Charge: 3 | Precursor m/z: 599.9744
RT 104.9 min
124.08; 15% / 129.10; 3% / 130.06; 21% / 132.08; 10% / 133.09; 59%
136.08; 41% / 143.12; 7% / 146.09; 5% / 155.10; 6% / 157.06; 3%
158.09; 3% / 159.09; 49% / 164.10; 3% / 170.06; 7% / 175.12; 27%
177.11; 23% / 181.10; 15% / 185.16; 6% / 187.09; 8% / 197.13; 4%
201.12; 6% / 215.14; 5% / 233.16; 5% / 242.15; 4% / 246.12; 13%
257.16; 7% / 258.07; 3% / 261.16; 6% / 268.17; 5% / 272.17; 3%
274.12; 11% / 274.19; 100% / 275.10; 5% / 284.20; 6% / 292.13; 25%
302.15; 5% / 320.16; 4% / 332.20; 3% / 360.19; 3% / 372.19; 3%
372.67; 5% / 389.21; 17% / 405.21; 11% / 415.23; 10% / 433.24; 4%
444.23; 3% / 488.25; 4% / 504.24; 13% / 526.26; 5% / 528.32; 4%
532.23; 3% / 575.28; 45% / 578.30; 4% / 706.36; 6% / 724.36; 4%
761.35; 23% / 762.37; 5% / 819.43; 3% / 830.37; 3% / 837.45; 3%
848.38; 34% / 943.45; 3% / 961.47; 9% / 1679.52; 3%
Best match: YQLFATLLSWADDVR
Assignment confidence: 99%
Next best: -
Molecular formula: C84H124N20O24
Theoretical neutral mass: 1796.9097 Da
Mass error: -4.6 ppm
Matched intensity: 65%
Bonds covered: 11 of 14
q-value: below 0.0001
From protein: Pyruvate, phosphate dikinase (ppdK, A0A0K2GF53)
Neutral mass: 1796.901 Da
Fragment annotation: 175.12 y1; 274.19 y2; 389.21 y3; 504.24 y4; 575.28 y5; 761.35 y6; 848.38 y7; 961.47 y8; 292.13 b2; 405.21 b3; 724.36 b6; 837.45 b7; 158.09 y1-NH3; 257.16 y2-NH3; 372.19 y3-NH3; 372.67 y6-NH3++; 830.37 y7-H2O; 943.45 y8-H2O; 274.12 b2-H2O; 275.10 b2-NH3; 706.36 b6-H2O; 819.43 b7-H2O; 197.13 TL-H2O internal; 201.12 LS internal; 215.14 TL internal; 233.16 LF-CO internal; 242.15 QL internal; 261.16 LF internal; 302.15 FAT-H2O internal; 320.16 FAT internal; 332.20 LFA internal; 433.24 LFAT internal; 136.08 immonium Y; 159.09 immonium W

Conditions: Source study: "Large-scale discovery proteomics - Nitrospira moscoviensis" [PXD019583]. The origin of the sample is Nitrospira moscoviensis. Sample conditions: run type: fraction series; strain: M-1; genome: NZ_CP011801.1; material: cells; medium: NOB mineral salts medium with nitrite; setting: membrane bioreactor, steady state; extract: soluble protein fraction, high pH reversed-phase fractionated; fraction: high pH fraction 8. Digested with trypsin. MS/MS acquired on Q Exactive.